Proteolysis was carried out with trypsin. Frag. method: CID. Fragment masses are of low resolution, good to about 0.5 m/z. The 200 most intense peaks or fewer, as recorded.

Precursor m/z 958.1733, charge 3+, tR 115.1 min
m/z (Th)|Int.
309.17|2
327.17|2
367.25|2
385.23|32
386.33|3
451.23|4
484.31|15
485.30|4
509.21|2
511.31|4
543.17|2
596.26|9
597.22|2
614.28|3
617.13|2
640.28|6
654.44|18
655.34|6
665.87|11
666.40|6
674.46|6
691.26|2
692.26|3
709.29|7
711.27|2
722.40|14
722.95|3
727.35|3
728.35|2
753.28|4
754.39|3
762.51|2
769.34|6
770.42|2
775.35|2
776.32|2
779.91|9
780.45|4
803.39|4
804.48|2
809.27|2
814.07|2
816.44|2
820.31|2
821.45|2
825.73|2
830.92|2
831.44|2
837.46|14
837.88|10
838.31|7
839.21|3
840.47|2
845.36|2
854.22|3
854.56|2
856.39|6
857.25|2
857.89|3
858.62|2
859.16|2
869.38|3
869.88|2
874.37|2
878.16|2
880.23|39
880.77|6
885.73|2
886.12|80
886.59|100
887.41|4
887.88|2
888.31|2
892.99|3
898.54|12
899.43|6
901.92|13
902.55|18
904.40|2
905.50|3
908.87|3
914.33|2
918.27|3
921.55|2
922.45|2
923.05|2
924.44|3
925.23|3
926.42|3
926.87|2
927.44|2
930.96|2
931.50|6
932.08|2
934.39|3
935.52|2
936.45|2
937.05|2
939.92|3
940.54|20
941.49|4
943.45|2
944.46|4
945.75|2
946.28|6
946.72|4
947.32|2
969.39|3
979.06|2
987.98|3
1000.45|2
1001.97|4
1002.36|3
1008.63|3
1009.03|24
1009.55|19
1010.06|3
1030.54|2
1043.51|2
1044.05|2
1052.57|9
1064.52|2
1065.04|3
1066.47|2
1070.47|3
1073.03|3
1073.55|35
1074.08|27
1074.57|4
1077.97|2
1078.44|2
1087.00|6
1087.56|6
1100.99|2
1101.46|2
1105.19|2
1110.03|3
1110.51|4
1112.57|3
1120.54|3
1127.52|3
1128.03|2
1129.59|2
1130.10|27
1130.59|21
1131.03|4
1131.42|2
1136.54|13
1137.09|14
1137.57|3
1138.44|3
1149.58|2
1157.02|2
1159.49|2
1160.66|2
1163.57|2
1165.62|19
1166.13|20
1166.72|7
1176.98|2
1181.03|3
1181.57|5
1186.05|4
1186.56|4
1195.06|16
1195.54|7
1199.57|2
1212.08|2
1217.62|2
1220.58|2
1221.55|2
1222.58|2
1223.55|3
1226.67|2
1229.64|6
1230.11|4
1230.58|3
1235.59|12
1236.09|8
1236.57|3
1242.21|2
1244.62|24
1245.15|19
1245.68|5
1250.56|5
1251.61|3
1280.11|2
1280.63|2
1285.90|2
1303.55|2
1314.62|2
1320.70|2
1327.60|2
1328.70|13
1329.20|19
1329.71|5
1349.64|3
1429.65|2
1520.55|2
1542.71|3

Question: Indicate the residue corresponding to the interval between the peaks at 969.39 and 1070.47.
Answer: The match is threonine (T): gap 101.08, residue mass 101.05.

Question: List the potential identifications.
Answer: SEPTQALELTEDDIK[TMTpro]EDGIVPLR (prob. 99%)

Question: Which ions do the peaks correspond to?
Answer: 886.59: y21^3; 1073.55: y16^2; 385.23: y3; 1009.03: y15^2; 1244.62: b20^2; 1130.59: y17^2; 1166.13: y18^2; 1329.20: y21^2; 654.44: y6; 1195.06: b19^2; 484.31: y4; 837.46: y12^2; 722.40: y10^2; 901.92: y13^2; 898.54: y8; 1235.59: b20-18^2; 665.87: y9^2; 596.26: b6-18; 1052.57: b16^2 or b10-18; 779.91: y11^2; 655.34: y6 iso1; 856.39: b8; 899.43: y8 iso1; 485.30: y4 iso1; 1070.47: b10; 386.33: y3 iso1; 727.35: b7; 614.28: b6; 1542.71: b14; 969.39: b9; 857.25: b8 iso1

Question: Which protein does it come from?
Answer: Thioredoxin-like protein 1 (TXNL1, O43396), residues 212 to 234.

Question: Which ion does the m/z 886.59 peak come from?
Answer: The annotation at m/z 886.59 is y21^3, which stands for the last 21 residues (PTQALELTEDDIKEDGIVPLR), charge 3+.